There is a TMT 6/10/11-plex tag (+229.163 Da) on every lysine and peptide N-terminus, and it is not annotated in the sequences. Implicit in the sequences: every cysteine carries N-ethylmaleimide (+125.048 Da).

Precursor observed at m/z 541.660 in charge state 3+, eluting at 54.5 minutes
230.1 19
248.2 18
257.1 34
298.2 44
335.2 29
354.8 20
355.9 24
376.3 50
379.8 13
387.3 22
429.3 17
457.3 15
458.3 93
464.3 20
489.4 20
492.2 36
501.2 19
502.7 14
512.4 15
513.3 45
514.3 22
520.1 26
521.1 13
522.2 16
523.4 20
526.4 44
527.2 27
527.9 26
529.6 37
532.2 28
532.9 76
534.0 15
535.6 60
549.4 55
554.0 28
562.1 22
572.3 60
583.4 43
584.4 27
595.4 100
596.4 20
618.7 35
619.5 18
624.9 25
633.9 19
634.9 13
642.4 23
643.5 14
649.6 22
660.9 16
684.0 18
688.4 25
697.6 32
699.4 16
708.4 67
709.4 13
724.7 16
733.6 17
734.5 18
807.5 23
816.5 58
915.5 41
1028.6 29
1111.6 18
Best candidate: AAEAPFVIHAVIR, 0.99
PTMs: only the fixed ones | Elemental formula: C73[13C]4H124N19[15N]O18 | Theoretical neutral mass: 1621.9507 Da | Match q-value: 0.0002 | Protein match: Transmembrane protein 231 (Tmem231, Q3U284) | Residues: 238-250 | Neutral mass: 1621.958 Da
Fragment ions: y5++ = 298.2 | y6++ = 354.8 | y3 = 387.3 | y4 = 458.3 | b3 = 501.2 | y9++ = 526.4 | precursor-H2O+++ = 535.6 | y10++ = 562.1 | b4 = 572.3 | b9++ = 583.4 | y5 = 595.4 | y5 isotope = 596.4 | b10++ = 618.7 | y6 = 708.4 | y6 isotope = 709.4 | y7 = 807.5 | b6 = 816.5 | b7 = 915.5 | b8 = 1028.6

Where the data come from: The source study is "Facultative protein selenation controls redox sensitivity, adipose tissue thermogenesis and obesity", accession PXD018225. Sample species: Mus musculus. Digestion was done with trypsin. Fragmentation was carried out by CID, with LTQ Orbitrap Velos as the instrument. Expect fragment mass errors of up to 0.5 m/z.